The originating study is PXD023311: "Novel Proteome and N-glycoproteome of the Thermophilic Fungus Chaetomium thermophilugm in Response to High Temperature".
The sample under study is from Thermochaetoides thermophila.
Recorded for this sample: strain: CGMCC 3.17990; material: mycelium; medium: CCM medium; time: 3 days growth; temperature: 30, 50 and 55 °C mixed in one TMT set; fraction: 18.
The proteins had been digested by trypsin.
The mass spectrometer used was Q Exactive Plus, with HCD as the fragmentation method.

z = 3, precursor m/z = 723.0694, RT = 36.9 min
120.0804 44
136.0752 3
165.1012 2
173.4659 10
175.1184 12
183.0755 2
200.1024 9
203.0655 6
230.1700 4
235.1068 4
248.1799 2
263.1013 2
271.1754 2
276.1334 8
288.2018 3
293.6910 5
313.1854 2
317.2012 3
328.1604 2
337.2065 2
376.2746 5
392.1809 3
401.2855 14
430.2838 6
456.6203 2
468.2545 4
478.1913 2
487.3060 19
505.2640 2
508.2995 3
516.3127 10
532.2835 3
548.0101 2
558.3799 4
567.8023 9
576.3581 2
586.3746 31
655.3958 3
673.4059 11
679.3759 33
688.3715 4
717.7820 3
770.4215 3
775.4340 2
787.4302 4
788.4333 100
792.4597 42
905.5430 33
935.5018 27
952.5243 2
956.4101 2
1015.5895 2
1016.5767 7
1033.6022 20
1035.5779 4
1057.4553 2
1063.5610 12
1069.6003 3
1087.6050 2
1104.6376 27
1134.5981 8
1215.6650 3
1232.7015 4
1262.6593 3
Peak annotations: y1 at 175.12 | y2 at 288.20 | y3 at 401.29 | y4 at 516.31 | y5 at 679.38 | y6 at 792.46 | y7 at 905.54 | y8 at 1033.60 | y9 at 1104.64 | y10 at 1232.70 | b1 at 317.20 | b2 at 430.28 | b3 at 487.31 | b4 at 586.37 | b5 at 673.41 | b6 at 788.43 | b7 at 935.50 | b8 at 1063.56 | b9 at 1134.60 | b10 at 1262.66 | y2-NH3 at 271.18 | y6-NH3 at 775.43 | y8-H2O at 1015.59 | y8-NH3 at 1016.58 | y8-H2O++ at 508.30 | y9-NH3 at 1087.61 | y10-NH3 at 1215.67 | b5-H2O at 655.40 | b6-H2O at 770.42 | a4 at 558.38 | internal QA at 200.10 | internal SN(+0.98) at 203.07 | internal N(+0.98)F-CO at 235.11 | internal N(+0.98)F at 263.10 | internal FQ at 276.13 | internal AQL at 313.19 | internal QAQ at 328.16 | internal LYD at 392.18 | internal SN(+0.98)FQ at 478.19 | internal LLYD at 505.26 | imm F at 120.08 | imm Y at 136.08 | tag ion at 230.17
Sequence: (+229.16)-SIGVSN(+0.98)FQAQLLYDLLR
P(correct): 0.99
Modifications: a TMT 6/10/11-plex tag on the N-terminus and deamidation on N6
Elemental formula: C96[13C]4H160N23[15N]O29
Share of listed intensity explained: 88%
Backbone bonds with an ion: 16 of 16
Taxon: Chaetomium thermophilum
Observed mass: 2166.186 Da